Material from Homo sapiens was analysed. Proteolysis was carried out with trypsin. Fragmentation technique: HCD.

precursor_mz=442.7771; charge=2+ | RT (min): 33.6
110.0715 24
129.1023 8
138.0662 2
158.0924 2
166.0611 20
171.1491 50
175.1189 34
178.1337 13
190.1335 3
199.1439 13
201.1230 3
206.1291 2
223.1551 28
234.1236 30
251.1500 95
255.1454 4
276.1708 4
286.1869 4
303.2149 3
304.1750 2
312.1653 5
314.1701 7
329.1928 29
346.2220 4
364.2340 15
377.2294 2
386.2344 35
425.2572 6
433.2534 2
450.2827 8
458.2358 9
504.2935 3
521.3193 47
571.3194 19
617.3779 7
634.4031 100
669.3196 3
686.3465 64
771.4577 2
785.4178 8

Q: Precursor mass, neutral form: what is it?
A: 883.540 Da, obtained as 2 × (m/z − 1.00728).

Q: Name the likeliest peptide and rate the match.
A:
1) LHLAFKR (99%)

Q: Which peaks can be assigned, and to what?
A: y5 (634.4031); b2 (251.1500); y4 (521.3193); y6 2+ (386.2344); y1 (175.1189); a2 (223.1551); immonium H (110.0715); b3 (364.2340); y3 (450.2827); y5-NH3 (617.3779); int. FK (276.1708); b3-H2O (346.2220); y2-NH3 (286.1869); y2 (303.2149); y4-NH3 (504.2935); y3-NH3 (433.2534); y1-NH3 (158.0924); y6 (771.4577)